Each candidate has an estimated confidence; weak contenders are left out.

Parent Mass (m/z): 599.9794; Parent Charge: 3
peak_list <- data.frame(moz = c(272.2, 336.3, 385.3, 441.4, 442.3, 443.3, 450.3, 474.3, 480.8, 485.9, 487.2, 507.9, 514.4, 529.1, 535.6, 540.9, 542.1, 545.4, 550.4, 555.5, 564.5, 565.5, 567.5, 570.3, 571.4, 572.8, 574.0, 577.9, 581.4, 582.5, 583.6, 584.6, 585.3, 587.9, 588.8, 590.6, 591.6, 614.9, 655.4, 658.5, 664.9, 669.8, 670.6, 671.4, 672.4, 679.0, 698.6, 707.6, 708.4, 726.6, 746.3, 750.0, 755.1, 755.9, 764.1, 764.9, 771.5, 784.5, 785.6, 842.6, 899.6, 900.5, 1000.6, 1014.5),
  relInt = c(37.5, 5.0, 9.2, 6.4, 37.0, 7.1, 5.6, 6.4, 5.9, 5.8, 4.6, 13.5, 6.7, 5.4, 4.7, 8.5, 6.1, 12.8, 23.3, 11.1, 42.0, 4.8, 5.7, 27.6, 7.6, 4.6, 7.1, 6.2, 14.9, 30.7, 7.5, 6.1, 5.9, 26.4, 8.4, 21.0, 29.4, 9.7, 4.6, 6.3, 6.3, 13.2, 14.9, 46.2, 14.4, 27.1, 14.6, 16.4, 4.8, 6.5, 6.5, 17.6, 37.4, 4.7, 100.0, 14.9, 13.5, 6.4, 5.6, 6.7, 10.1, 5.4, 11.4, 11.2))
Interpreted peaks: {"272.2": "y2 +PR", "385.3": "y3 +L", "442.3": "y4 +G", "570.3": "y5 +Q", "671.4": "y6 +T", "336.3": "y6++", "784.5": "y7 +I", "899.6": "y8 +D", "485.9": "y9++ +A", "514.4": "y10++ +G", "487.2": "b4", "771.5": "b8", "1014.5": "b11 +GAD", "507.9": "b11++", "564.5": "b12++ +I", "614.9": "b13++ +T", "679.0": "b14++ +Q", "707.6": "b15++ +G", "764.1": "b16++ +L", "540.9": "y11-H2O++", "590.6": "y12-H2O++", "555.5": "b12-H2O++", "755.1": "b16-H2O++", "443.3": "y4 13C", "571.4": "y5 13C", "900.5": "y8 13C"}
Peptide: TFHTGGVAGADITQGLPR (confidence 99%)
Formula: C78H124N24O25
Calculated mass: 1796.9169 Da
Intensity explained: 58%
Bond coverage: 10 of 17
Protein's organism: Clostridioides difficile
Observed mass: 1796.916 Da

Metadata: Sample species: Clostridioides difficile 050-P50-2011. Sample details: material: cells (cytoplasmic proteome); genotype: wild type; treatment: high iron; dose: 15 µM iron; time: exponential growth phase; medium: Clostridium difficile minimal medium (CDMM). Cleaved with trypsin. Mass spectrometer LTQ Orbitrap Elite, fragmentation CID. Fragments were measured at unit resolution, so match them within 0.5 m/z.